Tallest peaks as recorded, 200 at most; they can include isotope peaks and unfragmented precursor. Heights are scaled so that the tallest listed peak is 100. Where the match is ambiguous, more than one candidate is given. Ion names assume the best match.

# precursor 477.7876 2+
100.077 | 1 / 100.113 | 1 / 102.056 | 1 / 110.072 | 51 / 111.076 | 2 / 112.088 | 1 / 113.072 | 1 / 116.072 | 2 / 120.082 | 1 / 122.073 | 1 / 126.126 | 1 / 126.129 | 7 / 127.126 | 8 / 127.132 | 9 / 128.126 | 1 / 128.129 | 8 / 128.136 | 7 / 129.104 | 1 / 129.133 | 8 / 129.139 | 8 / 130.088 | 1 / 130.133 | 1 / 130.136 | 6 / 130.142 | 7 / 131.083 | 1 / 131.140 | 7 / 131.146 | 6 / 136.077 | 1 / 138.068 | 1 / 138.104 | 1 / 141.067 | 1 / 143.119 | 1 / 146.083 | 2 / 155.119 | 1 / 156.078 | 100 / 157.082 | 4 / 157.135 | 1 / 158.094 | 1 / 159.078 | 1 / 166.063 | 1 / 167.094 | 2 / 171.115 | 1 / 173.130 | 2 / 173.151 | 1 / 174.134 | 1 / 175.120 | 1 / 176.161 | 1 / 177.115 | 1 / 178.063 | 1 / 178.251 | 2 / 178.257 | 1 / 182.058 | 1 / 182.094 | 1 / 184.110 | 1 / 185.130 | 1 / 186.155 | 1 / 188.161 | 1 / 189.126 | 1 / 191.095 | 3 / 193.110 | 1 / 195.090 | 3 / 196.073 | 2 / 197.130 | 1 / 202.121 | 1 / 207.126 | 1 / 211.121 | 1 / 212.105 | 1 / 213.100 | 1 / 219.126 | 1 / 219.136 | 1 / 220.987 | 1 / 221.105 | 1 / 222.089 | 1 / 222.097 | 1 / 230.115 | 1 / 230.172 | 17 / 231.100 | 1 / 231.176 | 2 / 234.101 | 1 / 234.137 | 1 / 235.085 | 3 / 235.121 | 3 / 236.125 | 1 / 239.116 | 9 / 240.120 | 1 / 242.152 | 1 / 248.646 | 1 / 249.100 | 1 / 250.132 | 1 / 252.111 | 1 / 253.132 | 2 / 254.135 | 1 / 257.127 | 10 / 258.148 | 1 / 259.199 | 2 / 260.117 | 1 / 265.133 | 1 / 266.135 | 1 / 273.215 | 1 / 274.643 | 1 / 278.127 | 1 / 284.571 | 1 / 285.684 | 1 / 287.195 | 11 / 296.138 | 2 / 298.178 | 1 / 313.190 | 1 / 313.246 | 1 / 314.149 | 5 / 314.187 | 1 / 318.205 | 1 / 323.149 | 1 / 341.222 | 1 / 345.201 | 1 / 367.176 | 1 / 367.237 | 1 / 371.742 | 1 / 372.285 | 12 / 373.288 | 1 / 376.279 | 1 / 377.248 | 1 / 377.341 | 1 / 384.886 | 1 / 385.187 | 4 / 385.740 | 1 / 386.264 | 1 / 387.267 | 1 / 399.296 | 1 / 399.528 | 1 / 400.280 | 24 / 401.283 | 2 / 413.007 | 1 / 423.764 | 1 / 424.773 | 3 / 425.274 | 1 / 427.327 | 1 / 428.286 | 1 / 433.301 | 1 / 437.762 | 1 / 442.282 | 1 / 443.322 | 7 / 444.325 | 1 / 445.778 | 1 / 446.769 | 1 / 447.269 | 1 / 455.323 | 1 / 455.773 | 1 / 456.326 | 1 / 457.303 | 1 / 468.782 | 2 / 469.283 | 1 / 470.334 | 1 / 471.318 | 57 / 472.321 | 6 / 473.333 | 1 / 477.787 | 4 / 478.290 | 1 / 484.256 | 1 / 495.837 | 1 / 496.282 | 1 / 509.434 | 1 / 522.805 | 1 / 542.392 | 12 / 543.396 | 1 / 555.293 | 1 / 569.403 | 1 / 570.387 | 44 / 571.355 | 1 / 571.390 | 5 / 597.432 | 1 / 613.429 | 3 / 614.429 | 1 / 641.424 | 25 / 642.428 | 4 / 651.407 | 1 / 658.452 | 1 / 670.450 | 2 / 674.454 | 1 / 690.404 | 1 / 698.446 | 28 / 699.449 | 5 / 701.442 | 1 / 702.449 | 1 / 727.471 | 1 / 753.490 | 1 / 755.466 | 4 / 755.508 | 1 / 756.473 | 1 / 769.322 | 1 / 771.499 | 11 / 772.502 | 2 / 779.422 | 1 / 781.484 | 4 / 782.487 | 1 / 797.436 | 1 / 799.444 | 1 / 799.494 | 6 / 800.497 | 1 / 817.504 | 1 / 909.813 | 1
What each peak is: 156.078 y1, 257.127 y2, 314.149 y3, 385.187 y4, 484.256 y5, 555.293 y6, 287.195 b1, 400.280 b2, 471.318 b3, 570.387 b4, 641.424 b5, 698.446 b6, 799.494 b7, 138.068 y1-H2O, 239.116 y2-H2O, 296.138 y3-H2O, 367.176 y4-H2O, 781.484 b7-H2O, 259.199 a1, 372.285 a2, 443.322 a3, 542.392 a4, 613.429 a5, 670.450 a6, 771.499 a7, 468.782 parent-H2O^2+, 477.787 parent^2+, 131.083 int(GT-CO), 141.067 int(GT-H2O), 143.119 int(AV-CO), 157.135 int(IA-CO), 159.078 int(GT), 171.115 int(AV), 185.130 int(IA), 212.105 int(AGT-H2O), 230.115 int(AGT), 242.152 int(AVA), 110.072 H immonium, 230.172 tag ion, 126.126 tag reporter, 126.129 tag reporter, 127.126 tag reporter, 127.132 tag reporter, 128.126 tag reporter, 128.129 tag reporter, 128.136 tag reporter, 129.133 tag reporter, 129.139 tag reporter, 130.133 tag reporter, 130.136 tag reporter, 130.142 tag reporter, 131.140 tag reporter, 131.146 tag reporter, 111.076 H immonium iso1, 157.082 y1 iso1, 231.176 tag ion iso1, 240.120 y2-H2O iso1, 373.288 a2 iso1, 401.283 b2 iso1, 444.325 a3 iso1, 469.283 parent-H2O^2+ iso1, 472.321 b3 iso1, 478.290 parent^2+ iso1, 543.396 a4 iso1, 571.390 b4 iso1, 614.429 a5 iso1, 642.428 b5 iso1, 699.449 b6 iso1, 772.502 a7 iso1, 782.487 b7-H2O iso1, 800.497 b7 iso1
Top hit: [+229.1629]-GIAVAGTH
Estimated confidence: 99%
Formula: C39[13C]4H72N11[15N]O12
Theoretical neutral mass: 953.5497 Da
Precursor error: +11.4 ppm
Cleavages seen: 7 of 7
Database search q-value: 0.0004
Neutral mass: 953.561 Da
Specificity: one end was not made by the enzyme
Order not shown by the fragments: none

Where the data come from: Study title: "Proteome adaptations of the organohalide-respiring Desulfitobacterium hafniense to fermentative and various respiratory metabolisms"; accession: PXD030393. Source species: Desulfitobacterium hafniense DCB-2. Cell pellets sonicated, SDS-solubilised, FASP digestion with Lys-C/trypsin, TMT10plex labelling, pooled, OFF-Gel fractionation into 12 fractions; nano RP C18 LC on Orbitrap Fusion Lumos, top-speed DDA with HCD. Experimental condition: strain: DCB-2; material: cells; extract: OFF-Gel peptide fraction; fraction: 10. Proteolysis: trypsin. Instrument: Orbitrap Fusion Lumos (fragmentation by HCD).